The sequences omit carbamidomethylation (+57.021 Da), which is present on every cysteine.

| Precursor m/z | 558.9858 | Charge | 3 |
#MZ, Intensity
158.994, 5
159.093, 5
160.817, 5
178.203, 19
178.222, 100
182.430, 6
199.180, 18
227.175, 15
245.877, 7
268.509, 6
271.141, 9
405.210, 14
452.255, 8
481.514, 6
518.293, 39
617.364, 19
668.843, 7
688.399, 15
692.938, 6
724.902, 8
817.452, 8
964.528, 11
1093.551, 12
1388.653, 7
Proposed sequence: LLLK[GG]EFEAVLTER
Reliability: 99%
Elemental formula: C76H127N19O23
Matched intensity: 42%
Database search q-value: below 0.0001
Protein's organism: Homo sapiens
Peak annotations:
mz,ion
199.18,a2
227.18,b2
405.21,y3
518.29,y4
617.36,y5
688.40,y6
724.90,y11(2+)
817.45,y7
1093.55,y9

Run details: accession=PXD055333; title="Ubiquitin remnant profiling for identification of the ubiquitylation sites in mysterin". The biological source of the sample is Homo sapiens. Experimental condition: strain: HEK293T; material: cells; genotype: mysterin RING finger and RZ finger mutant (H4014N/H4509A) overexpression; extract: K-ε-GG ubiquitin remnant peptide enrichment. enzyme=trypsin. Fragmentation was carried out by HCD, with Orbitrap Fusion Lumos as the instrument.